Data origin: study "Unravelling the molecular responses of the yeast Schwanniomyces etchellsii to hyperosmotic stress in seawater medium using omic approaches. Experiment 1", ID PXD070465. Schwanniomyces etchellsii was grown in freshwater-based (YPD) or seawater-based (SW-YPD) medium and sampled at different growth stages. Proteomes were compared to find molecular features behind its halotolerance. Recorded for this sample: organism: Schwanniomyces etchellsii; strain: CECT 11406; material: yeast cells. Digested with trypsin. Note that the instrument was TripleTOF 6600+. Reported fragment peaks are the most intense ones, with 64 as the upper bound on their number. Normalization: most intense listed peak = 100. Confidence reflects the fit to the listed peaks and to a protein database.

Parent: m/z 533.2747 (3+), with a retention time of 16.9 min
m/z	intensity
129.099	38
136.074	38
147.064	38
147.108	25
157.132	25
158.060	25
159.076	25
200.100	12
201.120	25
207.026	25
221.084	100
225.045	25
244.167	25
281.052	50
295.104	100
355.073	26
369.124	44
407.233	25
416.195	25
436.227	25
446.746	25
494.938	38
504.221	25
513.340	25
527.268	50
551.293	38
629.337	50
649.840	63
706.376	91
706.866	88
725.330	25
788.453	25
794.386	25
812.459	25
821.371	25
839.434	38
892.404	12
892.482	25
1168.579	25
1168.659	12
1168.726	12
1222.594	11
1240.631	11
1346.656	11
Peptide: DALDKYDKELYPK (0.99)
Modified residues: none
Elemental formula: C73H112N16O24
Monoisotopic mass: 1596.8035 Da
Bonds covered: 7 of 12
Precursor neutral mass: 1596.802 Da
Assignments:
136.074  imm Y
159.076  a(2)
244.167  y(2)
407.233  y(3)
446.746  y(7)++
494.938  y(12)+++
527.268  precursor-H2O+++
649.840  y(10)++
706.376  y(11)++
821.371  b(7)
892.482  y(7)